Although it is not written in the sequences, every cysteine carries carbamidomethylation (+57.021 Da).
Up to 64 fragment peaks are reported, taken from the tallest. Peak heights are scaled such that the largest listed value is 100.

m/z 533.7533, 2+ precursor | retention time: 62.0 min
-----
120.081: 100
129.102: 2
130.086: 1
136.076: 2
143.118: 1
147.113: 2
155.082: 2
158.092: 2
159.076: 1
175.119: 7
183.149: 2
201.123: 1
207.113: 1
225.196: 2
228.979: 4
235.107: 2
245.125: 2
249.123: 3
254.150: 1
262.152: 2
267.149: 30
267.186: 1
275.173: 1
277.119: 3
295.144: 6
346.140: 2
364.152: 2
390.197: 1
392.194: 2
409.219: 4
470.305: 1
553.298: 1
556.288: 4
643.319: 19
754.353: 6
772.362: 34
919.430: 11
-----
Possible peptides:
1. FFESFFSR (firm, 99%)
PTMs: none
Mass error: +0.1 ppm
Share of listed intensity explained: 90%
Backbone bonds with an ion: 7 of 7
Observed mass: 1065.492 Da
Peak identities:
120.081 imm. F
158.092 y1-NH3
175.119 y1
207.113 internal SF-CO
235.107 internal SF
245.125 y2-NH3
249.123 internal FE-CO
262.152 y2
267.149 a2
277.119 internal FE
295.144 b2
346.140 internal FES-H2O
364.152 internal FES
392.194 y3-NH3
409.219 y3
556.288 y4
643.319 y5
754.353 y6-H2O
772.362 y6
919.430 y7

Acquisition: Sample details: organism: Metallosphaera javensis; material: whole cells; treatment: none (host monoculture). Proteins were subjected to digestion with trypsin. Instrument and fragmentation method: Orbitrap Exploris 480, HCD.